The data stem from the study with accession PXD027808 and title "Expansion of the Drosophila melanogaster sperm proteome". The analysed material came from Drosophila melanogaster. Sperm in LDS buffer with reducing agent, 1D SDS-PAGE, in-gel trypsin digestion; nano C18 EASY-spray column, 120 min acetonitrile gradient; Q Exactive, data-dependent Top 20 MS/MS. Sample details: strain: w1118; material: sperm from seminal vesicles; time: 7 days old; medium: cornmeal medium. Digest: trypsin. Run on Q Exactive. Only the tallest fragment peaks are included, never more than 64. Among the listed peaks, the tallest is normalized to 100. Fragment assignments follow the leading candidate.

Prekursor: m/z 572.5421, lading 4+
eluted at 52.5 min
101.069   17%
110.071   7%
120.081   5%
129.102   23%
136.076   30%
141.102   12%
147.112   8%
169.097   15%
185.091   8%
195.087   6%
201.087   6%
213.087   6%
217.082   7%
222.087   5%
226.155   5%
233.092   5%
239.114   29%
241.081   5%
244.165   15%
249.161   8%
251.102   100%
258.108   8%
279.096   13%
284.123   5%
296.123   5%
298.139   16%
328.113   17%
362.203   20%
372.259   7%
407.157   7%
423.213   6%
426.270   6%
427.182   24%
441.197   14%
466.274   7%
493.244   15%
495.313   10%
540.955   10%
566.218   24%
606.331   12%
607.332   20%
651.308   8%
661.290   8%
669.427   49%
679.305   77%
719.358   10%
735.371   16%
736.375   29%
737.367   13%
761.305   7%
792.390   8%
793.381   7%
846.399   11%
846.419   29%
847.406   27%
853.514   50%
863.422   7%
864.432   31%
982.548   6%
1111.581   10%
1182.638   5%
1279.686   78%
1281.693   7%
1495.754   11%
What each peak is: [(147.112, "y1 +K"), (244.165, "y2 +P"), (372.259, "y3 +K"), (669.427, "y6 +PSI"), (853.514, "y8 +PS"), (982.548, "y9 +E"), (1111.581, "y10 +E"), (1182.638, "y11 +A"), (1279.686, "y12 +P"), (1495.754, "y14 +TD"), (239.114, "b2 +TH"), (566.218, "b5 +PDD"), (679.305, "b6 +I"), (792.390, "b7 +I"), (129.102, "y1-H2O"), (226.155, "y2-H2O"), (661.290, "b6-H2O"), (651.308, "a6"), (284.123, "int DPA"), (298.139, "int PAE"), (328.113, "int PDD"), (426.270, "int PSIK"), (427.182, "int PAEE"), (441.197, "int PDDI"), (110.071, "imm. H")]
Peptide: THPDDIITDPAEEPSPSIKPK (99%)
Calculated mass: 2286.1380 Da; Bonds covered: 13 of 20; Precursor neutral mass: 2286.139 Da
Looks chimeric with: DYQELMNTK, 2+, precursor 571.26. Ions: b2 279.096, y3 362.203, b3 407.157, y4 493.244, y5 606.331, y6 735.371, y7 863.422